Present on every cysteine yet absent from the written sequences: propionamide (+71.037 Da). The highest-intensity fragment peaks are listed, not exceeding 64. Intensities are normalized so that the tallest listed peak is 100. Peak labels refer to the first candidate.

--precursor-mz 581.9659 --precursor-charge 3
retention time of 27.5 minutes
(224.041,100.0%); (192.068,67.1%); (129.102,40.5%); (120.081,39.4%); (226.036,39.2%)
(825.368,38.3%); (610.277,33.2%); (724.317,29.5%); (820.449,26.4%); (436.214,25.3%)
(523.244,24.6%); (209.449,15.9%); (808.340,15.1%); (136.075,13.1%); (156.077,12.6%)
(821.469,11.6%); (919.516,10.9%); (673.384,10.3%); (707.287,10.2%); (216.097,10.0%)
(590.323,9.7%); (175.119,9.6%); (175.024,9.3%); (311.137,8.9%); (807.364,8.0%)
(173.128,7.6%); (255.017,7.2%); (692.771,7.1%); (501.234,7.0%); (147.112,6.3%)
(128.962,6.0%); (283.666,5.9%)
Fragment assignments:
y1: 175.119
y4: 436.214
y5: 523.244
y6: 610.277
y7: 724.317
y8: 825.368
b7: 673.384
b8: 820.449
b9: 919.516
y7-NH3: 707.287
y8-H2O: 807.364
y8-NH3: 808.340
internal TN: 216.097
imm(F): 120.081
Possible sequences:
#1 KVLGSSTFVTNSSSSSR - almost certain
Modified residues: none
Molecular formula: C72H122N22O28
Monoisotopic mass: 1742.8799 Da
Explained intensity: 44%
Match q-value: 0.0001
Taxon: Mus musculus

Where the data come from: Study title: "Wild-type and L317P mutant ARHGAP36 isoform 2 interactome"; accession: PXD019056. The sample was obtained from Mus musculus. Experimental condition: strain: NIH-3T3; material: fibroblast cells; treatment: retroviral transduction of ARHGAP36-LAP; time: 24 hours after transduction; medium: DMEM with 10% calf serum; extract: LAP tandem affinity purification (anti-GFP and S-protein beads), on-bead digest. Enzymatic digestion was performed using trypsin.